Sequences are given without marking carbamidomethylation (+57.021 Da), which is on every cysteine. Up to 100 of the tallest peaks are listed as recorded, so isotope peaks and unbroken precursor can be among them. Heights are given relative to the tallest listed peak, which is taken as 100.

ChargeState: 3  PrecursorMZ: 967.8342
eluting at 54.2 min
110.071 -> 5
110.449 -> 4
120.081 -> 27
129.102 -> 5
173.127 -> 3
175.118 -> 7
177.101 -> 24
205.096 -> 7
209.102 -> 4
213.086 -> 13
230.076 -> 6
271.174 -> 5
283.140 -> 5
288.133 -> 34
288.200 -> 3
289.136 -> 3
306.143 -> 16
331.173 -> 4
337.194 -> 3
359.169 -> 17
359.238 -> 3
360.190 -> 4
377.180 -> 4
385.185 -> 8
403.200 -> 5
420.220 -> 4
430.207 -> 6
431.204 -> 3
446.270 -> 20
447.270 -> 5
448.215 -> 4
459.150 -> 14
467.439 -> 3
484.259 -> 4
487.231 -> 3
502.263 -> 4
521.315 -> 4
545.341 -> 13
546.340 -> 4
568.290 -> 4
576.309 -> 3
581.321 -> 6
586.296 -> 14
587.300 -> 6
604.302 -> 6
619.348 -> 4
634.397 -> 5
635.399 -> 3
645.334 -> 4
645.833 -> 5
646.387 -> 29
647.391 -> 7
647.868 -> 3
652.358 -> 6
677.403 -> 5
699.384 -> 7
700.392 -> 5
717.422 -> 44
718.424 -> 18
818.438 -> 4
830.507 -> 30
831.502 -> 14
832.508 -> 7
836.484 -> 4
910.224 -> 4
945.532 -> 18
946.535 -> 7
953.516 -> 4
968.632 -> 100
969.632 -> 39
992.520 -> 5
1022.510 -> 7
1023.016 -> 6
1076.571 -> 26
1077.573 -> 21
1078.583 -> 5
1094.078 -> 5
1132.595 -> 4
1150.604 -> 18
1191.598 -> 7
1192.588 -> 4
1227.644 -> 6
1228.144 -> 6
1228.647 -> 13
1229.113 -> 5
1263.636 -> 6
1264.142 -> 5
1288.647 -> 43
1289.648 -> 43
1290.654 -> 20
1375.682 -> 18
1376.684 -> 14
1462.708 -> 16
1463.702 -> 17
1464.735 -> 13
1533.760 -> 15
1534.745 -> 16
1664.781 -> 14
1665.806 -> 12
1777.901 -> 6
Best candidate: GFTAAGVLAAHKIMASSPDMDLATVSALR
Estimated confidence: 0.99
Runners-up: none
Modifications: none | Chemical formula: C126H209N35O39S2 | Monoisotopic mass: 2900.4888 Da | Precursor mass error: -2.8 ppm | Bonds covered: 21 of 28 | Species: Homo sapiens | Observed mass: 2900.481 Da
Assignments: 110.071 = Imm-H; 120.081 = Imm-F; 175.118 = y1; 177.101 = a2; 205.096 = b2; 209.102 = internal-AH; 213.086 = internal-PD; 271.174 = y2-NH3; 288.133 = b3-H2O; 288.200 = y2; 289.136 = b3-H2O iso1; 306.143 = b3; 337.194 = internal-AHK; 359.169 = b4-H2O; 359.238 = y3; 377.180 = b4; 403.200 = internal-IMAS; 420.220 = a5; 430.207 = b5-H2O; 446.270 = y4; 447.270 = y4 iso1; 448.215 = b5; 459.150 = internal-PDMD; 487.231 = b6-H2O; 545.341 = y5; 546.340 = y5 iso1; 576.309 = a7; 586.296 = b7-H2O; 587.300 = b7-H2O iso1; 604.302 = b7; 619.348 = b13^2; 646.387 = y6; 647.391 = y6 iso1; 699.384 = b8-H2O; 700.392 = b8-H2O iso1; 717.422 = y7; 718.424 = y7 iso1; 830.507 = y8; 945.532 = y9; 946.535 = y9 iso1; 1076.571 = y10; 1077.573 = y10 iso1; 1078.583 = y10 iso2; 1191.598 = y11; 1227.644 = y24^2; 1228.144 = y24^2 iso1; 1228.647 = y24^2 iso2; 1288.647 = y12; 1289.648 = y12 iso1; 1290.654 = y12 iso2; 1375.682 = y13; 1376.684 = y13 iso1; 1462.708 = y14; 1463.702 = y14 iso1; 1533.760 = y15; 1664.781 = y16

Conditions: Source species: Homo sapiens. enzyme=trypsin. The peptide ions were fragmented by HCD.